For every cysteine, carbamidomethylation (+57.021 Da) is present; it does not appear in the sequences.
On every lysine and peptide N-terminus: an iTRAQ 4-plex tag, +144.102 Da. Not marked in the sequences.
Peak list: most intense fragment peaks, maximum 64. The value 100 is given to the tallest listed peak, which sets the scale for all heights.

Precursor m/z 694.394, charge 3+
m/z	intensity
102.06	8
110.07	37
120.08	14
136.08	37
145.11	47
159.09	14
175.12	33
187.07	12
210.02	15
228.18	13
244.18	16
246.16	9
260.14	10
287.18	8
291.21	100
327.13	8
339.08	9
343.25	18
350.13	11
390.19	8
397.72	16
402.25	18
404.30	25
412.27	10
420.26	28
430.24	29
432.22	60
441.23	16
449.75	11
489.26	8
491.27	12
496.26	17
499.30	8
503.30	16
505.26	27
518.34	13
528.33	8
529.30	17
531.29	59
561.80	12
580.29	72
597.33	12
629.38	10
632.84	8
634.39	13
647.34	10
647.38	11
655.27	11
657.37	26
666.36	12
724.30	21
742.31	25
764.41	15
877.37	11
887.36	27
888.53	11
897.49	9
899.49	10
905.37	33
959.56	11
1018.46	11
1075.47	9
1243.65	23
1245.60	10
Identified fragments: imm. E (102.06), imm. H (110.07), tag ion (145.11), b1+ (260.14), y1+ (291.21), b6++ (397.72), a3+ (402.25), y2+ (404.30), b3+ (430.24), b7++ (441.23), b8-H2O++ (496.26), b8++ (505.26), y3+ (518.34), b9++ (561.80), b10++ (597.33), y4-H2O+ (629.38), b11++ (632.84), y4+ (647.38), b5+ (657.37), y7+ (888.53), y8+ (959.56)
Proposed peptides:
* DAVVQHSQLAAAVENLK	very strong
Elemental formula: C85[13C]6H153N25[15N]2O28; Theoretical neutral mass: 2080.1520 Da; Stretches of unproven order: A2-V3, V4-Q5, A12-V13

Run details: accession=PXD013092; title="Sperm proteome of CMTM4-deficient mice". Biological source: Mus musculus. Digestion protease: trypsin. What were the spectra measured on? Q Exactive.